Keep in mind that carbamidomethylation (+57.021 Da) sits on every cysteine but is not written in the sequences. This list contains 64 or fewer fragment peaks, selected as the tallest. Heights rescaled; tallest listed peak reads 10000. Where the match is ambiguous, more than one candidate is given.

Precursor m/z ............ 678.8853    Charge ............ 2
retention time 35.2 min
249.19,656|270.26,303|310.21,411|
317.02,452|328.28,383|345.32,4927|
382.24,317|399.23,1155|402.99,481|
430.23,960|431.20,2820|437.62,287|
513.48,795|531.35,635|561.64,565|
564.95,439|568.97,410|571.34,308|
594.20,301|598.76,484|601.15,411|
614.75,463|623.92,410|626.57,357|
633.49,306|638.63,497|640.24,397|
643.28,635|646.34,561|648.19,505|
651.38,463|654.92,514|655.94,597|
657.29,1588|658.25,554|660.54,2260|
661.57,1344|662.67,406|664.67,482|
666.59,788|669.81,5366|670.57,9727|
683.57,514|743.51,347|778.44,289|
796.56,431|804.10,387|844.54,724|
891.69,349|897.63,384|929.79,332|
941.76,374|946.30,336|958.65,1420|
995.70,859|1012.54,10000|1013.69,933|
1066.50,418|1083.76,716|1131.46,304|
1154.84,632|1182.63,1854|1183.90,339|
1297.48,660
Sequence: RLENLGLTDAVR (secure, 99%)
Precursor mass error: +2.9 ppm; Explained intensity: 50%; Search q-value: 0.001; Source protein: Exodeoxyribonuclease III (xthA, Q1MHN3); Position in protein: 183-194; Taxon: Rhizobium johnstonii; Stretches of unproven order: R1-L2
Peak annotations:
249.19,656 = ?|270.26,303 = b2+|310.21,411 = ?|
317.02,452 = ?|328.28,383 = y3-NH3+|345.32,4927 = y3+|
382.24,317 = b3-NH3+|399.23,1155 = b3+|402.99,481 = ?|
430.23,960 = ?|431.20,2820 = ?|437.62,287 = ?|
513.48,795 = b4+|531.35,635 = ?|561.64,565 = ?|
564.95,439 = ?|568.97,410 = ?|571.34,308 = ?|
594.20,301 = ?|598.76,484 = ?|601.15,411 = ?|
614.75,463 = ?|623.92,410 = ?|626.57,357 = b5+|
633.49,306 = ?|638.63,497 = ?|640.24,397 = ?|
643.28,635 = ?|646.34,561 = ?|648.19,505 = ?|
651.38,463 = ?|654.92,514 = ?|655.94,597 = ?|
657.29,1588 = y6-NH3+|658.25,554 = y6-NH3+ iso1|660.54,2260 = ?|
661.57,1344 = ?|662.67,406 = ?|664.67,482 = ?|
666.59,788 = ?|669.81,5366 = prec-H2O++|670.57,9727 = ?|
683.57,514 = b6+|743.51,347 = ?|778.44,289 = b7-H2O+|
796.56,431 = b7+|804.10,387 = ?|844.54,724 = y8+|
891.69,349 = ?|897.63,384 = b8+|929.79,332 = ?|
941.76,374 = ?|946.30,336 = ?|958.65,1420 = y9+|
995.70,859 = b9-NH3+|1012.54,10000 = b9+|1013.69,933 = b9+ iso1|
1066.50,418 = ?|1083.76,716 = b10+|1131.46,304 = ?|
1154.84,632 = ?|1182.63,1854 = b11+|1183.90,339 = ?|
1297.48,660 = ?

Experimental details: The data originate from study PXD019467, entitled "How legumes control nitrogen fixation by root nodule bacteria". Sample: Rhizobium johnstonii 3841. Bacteroids (Percoll-purified from pea nodules) mixed 1:1 by protein with 15N-labelled AMS-succinate cultures; methanol-chloroform precipitation, SDS-PAGE, 12-15 gel slices, in-gel trypsin digestion; nanoAcquity C18 nanoLC, LTQ-Orbitrap, top-5 CID data-dependent. Experimental condition: strain: 3841; material: bacterial cells (nodule bacteroids mixed with free-living cells); mix: unlabelled pea nodule bacteroids vs 15N-labelled free-living cells (AMS with succinate). Protein cleavage by trypsin. Instrument: LTQ Orbitrap, CID. Fragments were measured at unit resolution, so match them within 0.5 m/z.